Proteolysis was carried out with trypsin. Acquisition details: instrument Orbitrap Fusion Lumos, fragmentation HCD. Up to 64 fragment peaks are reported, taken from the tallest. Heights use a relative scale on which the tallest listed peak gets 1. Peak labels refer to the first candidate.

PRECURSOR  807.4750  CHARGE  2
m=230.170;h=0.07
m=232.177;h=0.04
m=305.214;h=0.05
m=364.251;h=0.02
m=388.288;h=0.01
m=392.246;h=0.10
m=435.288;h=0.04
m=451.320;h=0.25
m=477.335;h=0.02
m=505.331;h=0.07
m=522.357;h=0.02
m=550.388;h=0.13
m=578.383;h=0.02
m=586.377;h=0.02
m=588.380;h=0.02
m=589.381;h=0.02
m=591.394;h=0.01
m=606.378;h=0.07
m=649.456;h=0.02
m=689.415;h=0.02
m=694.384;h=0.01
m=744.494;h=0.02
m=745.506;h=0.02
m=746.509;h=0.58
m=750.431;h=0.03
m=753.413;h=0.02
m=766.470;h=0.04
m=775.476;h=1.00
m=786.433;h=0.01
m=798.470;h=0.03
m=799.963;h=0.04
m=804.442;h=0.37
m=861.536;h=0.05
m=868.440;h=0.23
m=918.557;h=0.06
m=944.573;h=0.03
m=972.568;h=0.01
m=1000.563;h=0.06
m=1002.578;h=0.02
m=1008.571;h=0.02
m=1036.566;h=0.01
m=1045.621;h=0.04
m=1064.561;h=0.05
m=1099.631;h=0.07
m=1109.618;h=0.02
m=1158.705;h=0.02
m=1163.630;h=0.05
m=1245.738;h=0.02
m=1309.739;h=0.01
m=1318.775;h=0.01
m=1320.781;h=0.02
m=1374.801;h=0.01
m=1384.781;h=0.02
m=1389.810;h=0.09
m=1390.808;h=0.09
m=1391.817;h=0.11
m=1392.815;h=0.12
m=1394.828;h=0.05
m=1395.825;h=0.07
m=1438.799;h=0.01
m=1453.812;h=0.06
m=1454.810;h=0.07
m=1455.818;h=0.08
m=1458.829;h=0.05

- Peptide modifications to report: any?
  Yes, this peptide carries a TMTpro tag on the N-terminus, oxidation on M4 and a TMTpro tag on K9.

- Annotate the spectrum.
  - y(1), 451.320
- y(2), 550.388
- y(3), 649.456
- y(4), 746.509
- y(5), 861.536
- y(6), 1008.571
- y(7), 1109.618
- b(1), 392.246
- b(2), 505.331
- b(3), 606.378
- b(4), 753.413
- b(5), 868.440
- b(7), 1064.561
- b(8), 1163.630
- y(6)-CH4SO, 944.573
- y(7)-CH4SO, 1045.621
- y(8)-CH4SO, 1158.705
- b(4)-CH4SO, 689.415
- b(5)-CH4SO, 804.442
- b(7)-CH4SO, 1000.563
- b(8)-CH4SO, 1099.631
- a(1), 364.251
- a(2), 477.335
- a(3), 578.383
- a(7), 1036.566
- parent-CH4SO²⁺, 775.476
- parent-H2O²⁺, 798.470
- tag ion, 305.214

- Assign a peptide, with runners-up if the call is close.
  (+304.21)-SLTM(+15.99)DPVVK(+304.21)
Reliability: high